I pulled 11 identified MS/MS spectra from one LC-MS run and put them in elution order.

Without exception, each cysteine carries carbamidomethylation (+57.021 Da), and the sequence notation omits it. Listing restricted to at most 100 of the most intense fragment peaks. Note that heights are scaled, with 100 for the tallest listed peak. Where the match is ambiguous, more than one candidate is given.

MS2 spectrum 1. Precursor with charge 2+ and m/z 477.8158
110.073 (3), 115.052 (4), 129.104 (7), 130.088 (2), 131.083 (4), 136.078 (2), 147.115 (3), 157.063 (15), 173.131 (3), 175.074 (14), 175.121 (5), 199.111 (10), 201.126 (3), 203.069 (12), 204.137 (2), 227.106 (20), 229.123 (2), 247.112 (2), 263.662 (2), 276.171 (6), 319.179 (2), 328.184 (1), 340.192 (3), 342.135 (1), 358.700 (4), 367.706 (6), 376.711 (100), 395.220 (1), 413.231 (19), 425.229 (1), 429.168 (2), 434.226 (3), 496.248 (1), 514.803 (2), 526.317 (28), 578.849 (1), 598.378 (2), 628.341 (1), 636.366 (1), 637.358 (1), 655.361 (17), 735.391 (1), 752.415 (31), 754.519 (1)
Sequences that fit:
1. TVLRQPIK, 90%
Error: +15.5 ppm; Backbone bonds with an ion: 3 of 7; Protein's organism: Brochothrix thermosphacta
Fragment ions:
ion	m/z
y1-NH3	130.088
y1	147.115
a2	173.131
b2	201.126
b5	598.378

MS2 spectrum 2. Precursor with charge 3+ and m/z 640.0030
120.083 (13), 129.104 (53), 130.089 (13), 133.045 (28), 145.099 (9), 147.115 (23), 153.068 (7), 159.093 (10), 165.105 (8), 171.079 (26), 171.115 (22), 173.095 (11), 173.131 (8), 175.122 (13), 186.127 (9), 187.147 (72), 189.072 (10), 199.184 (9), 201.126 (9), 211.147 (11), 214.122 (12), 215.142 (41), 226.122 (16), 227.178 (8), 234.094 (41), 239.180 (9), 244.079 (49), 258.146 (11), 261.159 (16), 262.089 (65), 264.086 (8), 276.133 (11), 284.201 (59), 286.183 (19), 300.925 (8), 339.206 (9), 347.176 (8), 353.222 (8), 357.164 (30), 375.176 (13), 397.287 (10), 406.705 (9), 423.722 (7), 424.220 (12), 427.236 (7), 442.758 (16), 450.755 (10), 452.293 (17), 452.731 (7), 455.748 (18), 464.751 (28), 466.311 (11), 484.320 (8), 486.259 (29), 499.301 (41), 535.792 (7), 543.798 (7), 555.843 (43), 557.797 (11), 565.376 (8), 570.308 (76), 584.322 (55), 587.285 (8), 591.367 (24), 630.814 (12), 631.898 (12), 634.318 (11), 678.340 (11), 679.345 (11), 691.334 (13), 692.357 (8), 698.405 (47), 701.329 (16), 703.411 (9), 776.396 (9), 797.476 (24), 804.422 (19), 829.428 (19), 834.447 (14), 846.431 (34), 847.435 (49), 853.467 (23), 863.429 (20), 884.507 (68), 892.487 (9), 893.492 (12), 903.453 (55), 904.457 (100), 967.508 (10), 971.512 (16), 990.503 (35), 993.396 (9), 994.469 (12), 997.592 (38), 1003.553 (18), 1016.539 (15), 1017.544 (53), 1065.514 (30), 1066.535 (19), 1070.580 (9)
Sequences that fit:
1. SDRDINKVWLQEGTEK, 90%
Error: +14.6 ppm; Backbone bonds with an ion: 7 of 15; Protein's organism: Brochothrix thermosphacta
Fragment ions:
ion	m/z
y1-H2O	129.104
y1-NH3	130.089
y1	147.115
immonium W	159.093
y2-H2O	258.146
b7-NH3 2+	406.705
b8-H2O 2+	455.748
b8 2+	464.751
b9 2+	557.797
b5	587.285
p-NH3 3+	634.318
y6	691.334
b6	701.329
y7	804.422
b7	829.428
y8	990.503
Probable co-eluting peptide: IPVHMVETINK, charge 2, m/z 640.86; its peaks: b2 211.147, y2 261.159, y6 703.411, y7 834.447, y8 971.512, y9 1070.580

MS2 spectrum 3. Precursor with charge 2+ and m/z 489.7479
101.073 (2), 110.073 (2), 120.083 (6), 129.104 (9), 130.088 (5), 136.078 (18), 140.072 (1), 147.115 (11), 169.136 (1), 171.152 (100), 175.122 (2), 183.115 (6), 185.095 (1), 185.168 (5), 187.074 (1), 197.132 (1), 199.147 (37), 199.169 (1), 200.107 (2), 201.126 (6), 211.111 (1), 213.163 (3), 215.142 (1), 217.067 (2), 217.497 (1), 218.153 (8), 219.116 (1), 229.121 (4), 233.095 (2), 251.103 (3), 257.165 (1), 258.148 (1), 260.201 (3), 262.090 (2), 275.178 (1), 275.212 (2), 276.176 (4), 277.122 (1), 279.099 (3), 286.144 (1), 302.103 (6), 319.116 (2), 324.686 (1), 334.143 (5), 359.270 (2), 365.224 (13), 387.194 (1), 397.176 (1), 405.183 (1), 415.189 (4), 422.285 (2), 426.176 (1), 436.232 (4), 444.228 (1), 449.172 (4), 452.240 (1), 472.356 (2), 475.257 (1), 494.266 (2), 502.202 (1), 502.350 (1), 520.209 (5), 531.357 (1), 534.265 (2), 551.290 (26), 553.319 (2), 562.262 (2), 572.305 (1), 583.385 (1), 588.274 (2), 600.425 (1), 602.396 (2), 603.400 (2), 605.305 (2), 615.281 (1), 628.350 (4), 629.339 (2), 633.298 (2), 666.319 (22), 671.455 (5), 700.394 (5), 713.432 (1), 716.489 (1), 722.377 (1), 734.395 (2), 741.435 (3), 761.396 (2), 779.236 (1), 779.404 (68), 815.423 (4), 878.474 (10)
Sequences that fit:
1. YDFMFKK, 90%
Error: +13.4 ppm; Backbone bonds with an ion: 6 of 6
Fragment ions:
ion	m/z
immonium F	120.083
y1-H2O	129.104
y1-NH3	130.088
immonium Y	136.078
y1	147.115
a2	251.103
y2	275.212
b2	279.099
y3	422.285
b3	426.176
y4	553.319
y5	700.394
y6	815.423

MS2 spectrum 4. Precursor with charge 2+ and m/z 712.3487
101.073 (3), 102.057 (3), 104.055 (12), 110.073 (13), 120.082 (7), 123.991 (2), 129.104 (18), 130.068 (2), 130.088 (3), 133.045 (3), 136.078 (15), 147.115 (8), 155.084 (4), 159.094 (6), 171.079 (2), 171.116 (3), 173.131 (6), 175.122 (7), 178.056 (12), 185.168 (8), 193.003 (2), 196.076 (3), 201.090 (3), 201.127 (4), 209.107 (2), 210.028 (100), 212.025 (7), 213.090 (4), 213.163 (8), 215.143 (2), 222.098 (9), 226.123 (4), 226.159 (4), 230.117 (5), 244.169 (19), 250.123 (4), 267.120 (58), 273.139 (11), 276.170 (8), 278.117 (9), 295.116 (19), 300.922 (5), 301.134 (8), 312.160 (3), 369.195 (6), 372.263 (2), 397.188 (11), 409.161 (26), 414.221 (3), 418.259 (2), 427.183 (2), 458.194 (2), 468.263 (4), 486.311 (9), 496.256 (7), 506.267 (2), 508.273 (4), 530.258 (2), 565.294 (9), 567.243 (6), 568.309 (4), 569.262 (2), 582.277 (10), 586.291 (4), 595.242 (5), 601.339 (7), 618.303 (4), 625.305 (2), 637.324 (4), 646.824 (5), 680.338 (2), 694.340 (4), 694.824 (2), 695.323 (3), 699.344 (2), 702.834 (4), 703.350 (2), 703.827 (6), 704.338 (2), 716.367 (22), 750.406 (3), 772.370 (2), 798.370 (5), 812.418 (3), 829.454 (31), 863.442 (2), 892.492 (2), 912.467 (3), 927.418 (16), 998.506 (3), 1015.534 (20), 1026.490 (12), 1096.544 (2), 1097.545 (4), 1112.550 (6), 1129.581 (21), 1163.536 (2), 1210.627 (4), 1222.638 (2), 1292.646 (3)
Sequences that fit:
1. MYNWLDDNKPK, 99%
Error: +15.9 ppm; Backbone bonds with an ion: 10 of 10; Protein's organism: Brochothrix thermosphacta
Fragment ions:
ion	m/z
immonium M	104.055
y1-H2O	129.104
y1-NH3	130.088
immonium Y	136.078
y1	147.115
immonium W	159.094
y2-H2O	226.159
y2	244.169
int(YN-CO)	250.123
a2	267.120
int(NW-CO)	273.139
int(YN)	278.117
b2	295.116
int(NW)	301.134
y3	372.263
b3	409.161
int(NWL)	414.221
int(LDDN)	458.194
y4	486.311
y8 2+	508.273
y9 2+	565.294
a4	567.243
b4	595.242
y5	601.339
y10 2+	646.824
y6-NH3	699.344
p-H2O 2+	703.350
y6	716.367
y7	829.454
y8-NH3	998.506
y8	1015.534
y9-NH3	1112.550
y9	1129.581
y10	1292.646

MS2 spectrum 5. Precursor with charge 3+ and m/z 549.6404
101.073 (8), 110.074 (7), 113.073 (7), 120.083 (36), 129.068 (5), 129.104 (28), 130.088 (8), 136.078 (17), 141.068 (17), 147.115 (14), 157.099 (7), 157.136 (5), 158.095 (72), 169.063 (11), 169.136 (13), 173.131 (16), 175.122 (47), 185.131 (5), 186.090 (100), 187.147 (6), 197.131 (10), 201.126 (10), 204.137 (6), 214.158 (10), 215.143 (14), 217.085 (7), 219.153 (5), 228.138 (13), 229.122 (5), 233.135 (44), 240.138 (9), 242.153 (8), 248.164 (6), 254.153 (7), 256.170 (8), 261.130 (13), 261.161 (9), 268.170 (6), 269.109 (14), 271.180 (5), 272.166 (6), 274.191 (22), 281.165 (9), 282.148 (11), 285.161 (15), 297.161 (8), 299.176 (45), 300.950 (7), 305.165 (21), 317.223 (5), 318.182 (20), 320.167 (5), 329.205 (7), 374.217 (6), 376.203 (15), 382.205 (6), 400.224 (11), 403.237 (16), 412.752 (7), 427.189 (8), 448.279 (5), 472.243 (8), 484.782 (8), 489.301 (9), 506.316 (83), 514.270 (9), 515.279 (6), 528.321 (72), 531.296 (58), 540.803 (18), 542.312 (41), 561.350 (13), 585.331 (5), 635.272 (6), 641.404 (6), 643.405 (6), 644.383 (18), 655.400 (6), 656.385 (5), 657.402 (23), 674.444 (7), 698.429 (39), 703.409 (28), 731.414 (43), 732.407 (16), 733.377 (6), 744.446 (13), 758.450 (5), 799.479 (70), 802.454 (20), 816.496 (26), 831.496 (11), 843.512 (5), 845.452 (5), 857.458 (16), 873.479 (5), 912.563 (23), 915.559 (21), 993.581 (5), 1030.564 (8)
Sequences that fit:
1. M[Oxidation]ILDKDLASIQEVR, 99%
Error: +17.3 ppm; Backbone bonds with an ion: 10 of 13
Fragment ions:
ion	m/z
immonium Q	101.073
y1-NH3	158.095
y1	175.122
b2-CH4SO	197.131
a2	233.135
int(LAS-H2O)	254.153
b2	261.130
int(LAS)	272.166
y2	274.191
b3	374.217
y3	403.237
int(LDKD)	472.243
y4-NH3	514.270
y4	531.296
y5	644.383
y6	731.414
y7	802.454
b7	845.452
y9	1030.564
Probable co-eluting peptide: NALTGLPIGGGK, charge 2, m/z 549.32; its peaks: y1 147.115, b2 186.090, y2 204.137, y3 261.161, b3 299.176, y4 318.182, b4 400.224, y6 528.321, y7 641.404, y8 698.429, y9 799.479, y10 912.563

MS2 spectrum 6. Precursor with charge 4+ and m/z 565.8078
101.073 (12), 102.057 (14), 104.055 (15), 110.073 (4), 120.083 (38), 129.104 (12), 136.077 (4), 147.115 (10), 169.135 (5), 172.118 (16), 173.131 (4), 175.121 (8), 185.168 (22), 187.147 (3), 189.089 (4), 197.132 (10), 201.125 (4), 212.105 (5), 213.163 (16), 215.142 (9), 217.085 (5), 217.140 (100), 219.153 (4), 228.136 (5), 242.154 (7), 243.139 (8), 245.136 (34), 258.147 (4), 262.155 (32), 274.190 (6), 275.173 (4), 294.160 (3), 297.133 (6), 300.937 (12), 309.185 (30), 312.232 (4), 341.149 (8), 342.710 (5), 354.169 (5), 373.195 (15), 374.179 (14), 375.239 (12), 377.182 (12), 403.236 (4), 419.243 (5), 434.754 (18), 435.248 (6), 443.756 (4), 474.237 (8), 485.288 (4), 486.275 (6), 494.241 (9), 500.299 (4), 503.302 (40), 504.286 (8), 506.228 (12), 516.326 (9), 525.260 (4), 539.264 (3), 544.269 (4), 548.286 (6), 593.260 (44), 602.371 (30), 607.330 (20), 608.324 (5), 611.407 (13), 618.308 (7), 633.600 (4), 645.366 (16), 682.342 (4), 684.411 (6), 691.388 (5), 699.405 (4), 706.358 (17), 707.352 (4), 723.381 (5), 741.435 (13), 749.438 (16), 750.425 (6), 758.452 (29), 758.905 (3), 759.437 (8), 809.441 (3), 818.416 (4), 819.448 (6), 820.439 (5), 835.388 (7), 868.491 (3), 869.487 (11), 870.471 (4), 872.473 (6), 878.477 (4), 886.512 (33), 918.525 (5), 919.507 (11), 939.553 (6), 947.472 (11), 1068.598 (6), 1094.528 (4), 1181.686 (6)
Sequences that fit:
1. MIEIEKPKIETIEISEDSR, 99%
Error: +15.6 ppm; Backbone bonds with an ion: 10 of 18; Protein's organism: Brochothrix thermosphacta
Fragment ions:
ion	m/z
immonium E	102.057
immonium M	104.055
y1	175.121
a2	217.140
b2	245.136
y2	262.155
y5 2+	297.133
b3	374.179
y3	377.182
y4	506.228
y9 2+	525.260
y5	593.260
y13 2+	758.905
y7	835.388
b15-NH3 2+	869.487
y15-H2O 2+	878.477
Probable co-eluting peptide: LNHELPNEFVQLSR, charge 3, m/z 565.97; its peaks: b2 228.136, y3 375.239, b4 494.241, y4 503.302, y5 602.371, b5 607.330, y6 749.438, b8 947.472

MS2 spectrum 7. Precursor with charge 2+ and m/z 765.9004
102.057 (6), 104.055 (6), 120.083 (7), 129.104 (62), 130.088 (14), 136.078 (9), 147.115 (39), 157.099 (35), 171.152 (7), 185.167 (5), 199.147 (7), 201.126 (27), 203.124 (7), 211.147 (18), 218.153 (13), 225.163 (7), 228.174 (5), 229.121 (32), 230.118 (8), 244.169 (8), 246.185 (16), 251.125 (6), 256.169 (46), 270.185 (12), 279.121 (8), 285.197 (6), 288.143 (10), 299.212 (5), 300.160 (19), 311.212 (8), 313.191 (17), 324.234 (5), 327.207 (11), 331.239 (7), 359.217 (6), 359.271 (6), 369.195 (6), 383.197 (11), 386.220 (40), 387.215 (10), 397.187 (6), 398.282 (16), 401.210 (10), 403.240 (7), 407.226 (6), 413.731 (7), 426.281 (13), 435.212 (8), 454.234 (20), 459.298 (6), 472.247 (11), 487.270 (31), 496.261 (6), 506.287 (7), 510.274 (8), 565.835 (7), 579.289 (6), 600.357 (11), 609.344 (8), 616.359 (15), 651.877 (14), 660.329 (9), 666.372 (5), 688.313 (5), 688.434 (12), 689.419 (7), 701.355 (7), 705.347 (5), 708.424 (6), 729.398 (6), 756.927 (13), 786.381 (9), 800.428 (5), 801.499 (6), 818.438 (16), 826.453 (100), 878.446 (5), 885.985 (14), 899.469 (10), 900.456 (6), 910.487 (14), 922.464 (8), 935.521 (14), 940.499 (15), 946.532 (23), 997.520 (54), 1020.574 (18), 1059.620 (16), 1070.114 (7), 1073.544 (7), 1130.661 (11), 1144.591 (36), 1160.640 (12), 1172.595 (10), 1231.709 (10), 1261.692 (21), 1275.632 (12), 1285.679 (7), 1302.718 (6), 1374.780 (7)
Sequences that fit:
1. VGVMFGNPEITPGGR, 99%
Error: +13.2 ppm; Backbone bonds with an ion: 10 of 14
Fragment ions:
ion	m/z
immonium E	102.057
immonium M	104.055
immonium F	120.083
a2	129.104
b2	157.099
a3	228.174
b3	256.169
int(GVM)	288.143
a4	359.217
y4	386.220
b4	387.215
y8 2+	413.731
int(GVMF)	435.212
int(NPEI)	454.234
y5	487.270
y6	600.357
b7	705.347
y7	729.398
y8	826.453
y9	940.499
y10	997.520
y11	1144.591
y12	1275.632
Probable co-eluting peptide: DLATALKENSELVK, charge 2, m/z 765.94; its peaks: y1 147.115, b2 229.121, y2 246.185, b3 300.160, y3 359.271, b4 401.210, b5 472.247, y7 818.438, y8 946.532, y9 1059.620, y10 1130.661, b11 1172.595, y11 1231.709, b12 1285.679

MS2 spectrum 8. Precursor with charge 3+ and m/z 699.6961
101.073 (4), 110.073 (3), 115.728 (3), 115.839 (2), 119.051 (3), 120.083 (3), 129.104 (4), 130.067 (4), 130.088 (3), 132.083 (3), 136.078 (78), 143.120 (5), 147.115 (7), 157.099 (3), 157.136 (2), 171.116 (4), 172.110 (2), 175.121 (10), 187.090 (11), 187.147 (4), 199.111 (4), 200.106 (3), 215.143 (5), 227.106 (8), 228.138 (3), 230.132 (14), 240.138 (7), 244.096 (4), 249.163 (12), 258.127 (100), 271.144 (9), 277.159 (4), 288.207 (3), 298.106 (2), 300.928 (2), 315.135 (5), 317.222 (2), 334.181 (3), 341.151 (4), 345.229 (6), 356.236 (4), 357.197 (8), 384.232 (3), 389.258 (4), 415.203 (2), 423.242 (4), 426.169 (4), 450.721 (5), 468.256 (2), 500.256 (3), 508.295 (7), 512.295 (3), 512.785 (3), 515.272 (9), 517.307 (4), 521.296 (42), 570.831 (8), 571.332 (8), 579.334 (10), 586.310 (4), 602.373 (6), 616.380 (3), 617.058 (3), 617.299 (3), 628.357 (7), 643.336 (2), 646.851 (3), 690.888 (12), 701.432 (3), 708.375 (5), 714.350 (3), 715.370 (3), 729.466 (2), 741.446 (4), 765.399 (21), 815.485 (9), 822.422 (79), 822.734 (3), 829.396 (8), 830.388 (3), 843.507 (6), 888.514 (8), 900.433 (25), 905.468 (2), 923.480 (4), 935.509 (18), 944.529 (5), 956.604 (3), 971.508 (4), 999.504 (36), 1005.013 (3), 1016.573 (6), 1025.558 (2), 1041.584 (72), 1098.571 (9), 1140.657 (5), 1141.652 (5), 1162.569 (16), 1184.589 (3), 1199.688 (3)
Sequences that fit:
1. TAIHYGADAVYIGGEAYGLR, 99%
Error: +16.1 ppm; Backbone bonds with an ion: 14 of 19; Protein's organism: Brochothrix thermosphacta
Fragment ions:
ion	m/z
immonium H	110.073
immonium Y	136.078
y1	175.121
int(IGG)	228.138
int(GAD)	244.096
y2	288.207
int(AVY)	334.181
y3	345.229
b8 2+	415.203
b4	423.242
b9 2+	450.721
y9 2+	468.256
b10 2+	500.256
y4	508.295
y5	579.334
b5	586.310
y6	708.375
y7	765.399
y8	822.422
b8	829.396
b9	900.433
y9	935.509
a10	971.508
b10	999.504
y10	1098.571
b11	1162.569
Probable co-eluting peptide: QADQLNLVAEAVK, charge 2, m/z 699.89; its peaks: y1 147.115, b2 200.106, b3 315.135, y3 317.222, y5 517.307, y8 843.507, y11 1199.688

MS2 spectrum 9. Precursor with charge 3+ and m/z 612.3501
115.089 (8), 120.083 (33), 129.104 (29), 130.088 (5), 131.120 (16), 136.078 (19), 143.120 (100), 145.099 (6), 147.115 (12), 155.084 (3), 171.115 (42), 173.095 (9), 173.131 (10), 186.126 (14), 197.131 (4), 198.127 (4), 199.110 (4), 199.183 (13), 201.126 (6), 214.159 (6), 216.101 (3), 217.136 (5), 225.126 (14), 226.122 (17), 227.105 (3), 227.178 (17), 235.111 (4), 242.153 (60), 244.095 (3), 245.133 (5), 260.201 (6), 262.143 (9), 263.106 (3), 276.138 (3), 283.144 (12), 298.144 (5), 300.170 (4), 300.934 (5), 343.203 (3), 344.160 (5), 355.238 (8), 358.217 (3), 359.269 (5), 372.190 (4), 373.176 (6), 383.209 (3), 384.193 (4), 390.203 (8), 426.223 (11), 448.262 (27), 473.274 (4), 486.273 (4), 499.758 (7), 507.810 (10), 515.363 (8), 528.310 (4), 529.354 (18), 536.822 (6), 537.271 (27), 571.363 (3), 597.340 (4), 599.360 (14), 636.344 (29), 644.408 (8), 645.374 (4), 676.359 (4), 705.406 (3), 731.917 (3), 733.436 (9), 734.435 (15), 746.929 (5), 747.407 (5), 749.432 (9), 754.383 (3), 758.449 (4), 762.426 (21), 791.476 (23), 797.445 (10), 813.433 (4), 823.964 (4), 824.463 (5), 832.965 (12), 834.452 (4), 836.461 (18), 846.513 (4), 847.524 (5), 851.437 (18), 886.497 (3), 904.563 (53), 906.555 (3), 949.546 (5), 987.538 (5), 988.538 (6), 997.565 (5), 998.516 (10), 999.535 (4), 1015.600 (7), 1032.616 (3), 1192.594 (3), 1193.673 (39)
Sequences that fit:
1. GIATNGKPFLSIVFQDK, 99%
Error: +16.1 ppm; Backbone bonds with an ion: 12 of 16; Protein's organism: Brochothrix thermosphacta
Fragment ions:
ion	m/z
immonium F	120.083
y1-H2O	129.104
y1-NH3	130.088
a2	143.120
int(AT-CO)	145.099
y1	147.115
int(AT-H2O)	155.084
b2	171.115
int(AT)	173.095
int(LS-CO)	173.131
int(GK)	186.126
int(LS)	201.126
a3	214.159
int(TN)	216.101
int(PF-CO)	217.136
b3	242.153
int(QD)	244.095
int(PF)	245.133
y2	262.143
int(FQ)	276.138
int(NGK)	300.170
b4	343.203
int(ATNG)	344.160
int(PFL)	358.217
y3-H2O	372.190
y3-NH3	373.176
y3	390.203
y4	537.271
y10 2+	597.340
y5	636.344
y6	749.432
y14 2+	797.445
y15-H2O 2+	823.964
y15-H2O 2+ iso1	824.463
y15 2+	832.965
y7	836.461
b9	886.497
y8	949.546
y10	1193.673
Probable co-eluting peptide: RLDTIYPQITAIPGFK, charge 3, m/z 611.69; its peaks: y4 448.262, b4 486.273, b5 599.360, y7 733.436, b6 762.426, b8 987.538

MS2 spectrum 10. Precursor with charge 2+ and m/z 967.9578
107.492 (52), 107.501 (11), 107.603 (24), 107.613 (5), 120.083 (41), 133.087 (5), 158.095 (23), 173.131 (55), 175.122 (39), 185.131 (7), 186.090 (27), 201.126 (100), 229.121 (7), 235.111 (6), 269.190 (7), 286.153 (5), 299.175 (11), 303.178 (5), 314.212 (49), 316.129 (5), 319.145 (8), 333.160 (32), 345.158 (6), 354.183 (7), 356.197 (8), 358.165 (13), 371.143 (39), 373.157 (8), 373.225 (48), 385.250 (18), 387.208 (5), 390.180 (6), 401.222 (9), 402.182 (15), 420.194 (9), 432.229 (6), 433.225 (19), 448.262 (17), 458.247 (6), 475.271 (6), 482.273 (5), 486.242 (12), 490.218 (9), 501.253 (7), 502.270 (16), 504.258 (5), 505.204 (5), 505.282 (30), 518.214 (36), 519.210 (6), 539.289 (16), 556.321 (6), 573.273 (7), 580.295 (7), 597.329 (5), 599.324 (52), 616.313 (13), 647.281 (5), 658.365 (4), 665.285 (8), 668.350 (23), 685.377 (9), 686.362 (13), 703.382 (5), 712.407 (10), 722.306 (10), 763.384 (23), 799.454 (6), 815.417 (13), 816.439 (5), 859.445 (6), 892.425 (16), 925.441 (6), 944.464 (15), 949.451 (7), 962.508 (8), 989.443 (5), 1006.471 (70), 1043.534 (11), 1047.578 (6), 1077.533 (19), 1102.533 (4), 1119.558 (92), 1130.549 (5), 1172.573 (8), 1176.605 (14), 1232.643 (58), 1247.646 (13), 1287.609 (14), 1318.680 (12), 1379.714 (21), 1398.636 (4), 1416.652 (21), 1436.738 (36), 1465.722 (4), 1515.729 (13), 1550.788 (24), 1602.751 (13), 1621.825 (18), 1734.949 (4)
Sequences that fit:
1. NAFSVEDEVEFYGPGFK, 99%
Error: +14.3 ppm; Backbone bonds with an ion: 12 of 16; Protein's organism: Brochothrix thermosphacta
Fragment ions:
ion	m/z
immonium F	120.083
a2	158.095
b2	186.090
b3-NH3	316.129
b3	333.160
int(EVE)	358.165
b4-H2O	402.182
b4	420.194
y4	448.262
b5-H2O	501.253
y5	505.282
y6	668.350
y7	815.417
y8	944.464
y9	1043.534
y10	1172.573
y11	1287.609
y12-H2O	1398.636
y12	1416.652
y13	1515.729
y14	1602.751
Probable co-eluting peptide: TVIANGFIINEFNEPTR, charge 2, m/z 968.02; its peaks: y1 175.122, b2 201.126, b3 314.212, y3 373.225, b4 385.250, y4 502.270, y5 616.313, b7 703.382, y6 763.384, y7 892.425, y8 1006.471, y9 1119.558, y10 1232.643, y11 1379.714, y12 1436.738, y13 1550.788, y14 1621.825

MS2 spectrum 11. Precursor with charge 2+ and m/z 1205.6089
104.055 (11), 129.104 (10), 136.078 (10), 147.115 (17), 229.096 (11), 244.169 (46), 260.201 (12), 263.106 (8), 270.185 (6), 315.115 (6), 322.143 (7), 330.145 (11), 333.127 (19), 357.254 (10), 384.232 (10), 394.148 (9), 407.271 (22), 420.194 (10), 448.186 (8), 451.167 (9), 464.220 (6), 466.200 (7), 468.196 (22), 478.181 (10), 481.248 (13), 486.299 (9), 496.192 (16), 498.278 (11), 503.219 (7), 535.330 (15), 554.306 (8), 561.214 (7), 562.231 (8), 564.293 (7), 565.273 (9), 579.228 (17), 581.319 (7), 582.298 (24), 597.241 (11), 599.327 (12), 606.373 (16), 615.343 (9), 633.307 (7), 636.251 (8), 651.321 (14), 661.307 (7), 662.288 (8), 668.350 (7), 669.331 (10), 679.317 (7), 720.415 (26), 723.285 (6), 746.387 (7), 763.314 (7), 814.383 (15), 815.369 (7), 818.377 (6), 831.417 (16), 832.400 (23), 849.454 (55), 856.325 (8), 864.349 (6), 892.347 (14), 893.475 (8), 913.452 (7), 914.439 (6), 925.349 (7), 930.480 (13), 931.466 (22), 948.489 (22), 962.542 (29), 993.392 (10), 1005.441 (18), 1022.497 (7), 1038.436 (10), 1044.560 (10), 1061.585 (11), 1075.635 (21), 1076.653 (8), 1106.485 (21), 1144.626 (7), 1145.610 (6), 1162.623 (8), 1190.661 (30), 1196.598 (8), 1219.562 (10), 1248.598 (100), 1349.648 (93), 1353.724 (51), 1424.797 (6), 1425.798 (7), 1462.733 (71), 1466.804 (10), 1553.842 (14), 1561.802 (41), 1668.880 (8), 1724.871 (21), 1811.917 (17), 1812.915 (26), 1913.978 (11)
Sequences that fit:
1. LGVNNTSYVITPEEFMEELPK, 99%
Error: +10.7 ppm; Backbone bonds with an ion: 16 of 20; Protein's organism: Brochothrix thermosphacta
Fragment ions:
ion	m/z
immonium M	104.055
y1-H2O	129.104
immonium Y	136.078
y1	147.115
int(NN)	229.096
y2	244.169
b3	270.185
int(NNT)	330.145
y3	357.254
b4	384.232
int(NTSY)	466.200
b5-NH3	481.248
y4	486.299
b5	498.278
int(PEEF)	503.219
b6-NH3	582.298
b6	599.327
y5	615.343
b7-H2O	668.350
b7-NH3	669.331
y6	746.387
b8-H2O	831.417
b8-NH3	832.400
b9-H2O	930.480
b9-NH3	931.466
b9	948.489
y8	1022.497
b10-NH3	1044.560
b10	1061.585
b11-NH3	1145.610
b11	1162.623
p-H2O 2+	1196.598
y10	1248.598
y11	1349.648
y12	1462.733
y13	1561.802
y14	1724.871
y15	1811.917
Probable co-eluting peptide: SGMGYTGSDSIYDLIENAQFIK, charge 2, m/z 1205.08; its peaks: y2 260.201, b4 333.127, y3 407.271, b5 496.192, y4 535.330, b6 597.241, y5 606.373, y6 720.415, y7 849.454, b9 856.325, y8 962.542, y9 1075.635, y10 1190.661, y11 1353.724, y12 1466.804, y13 1553.842, y14 1668.880, y16 1812.915, y17 1913.978

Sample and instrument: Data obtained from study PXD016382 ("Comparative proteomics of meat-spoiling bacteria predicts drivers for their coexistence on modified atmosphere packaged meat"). The sample: material: bacterial cells; medium: meat simulation medium; time: exponential growth phase. The digest was prepared with trypsin. The instrument was Q Exactive HF-X, and the fragmentation method was HCD.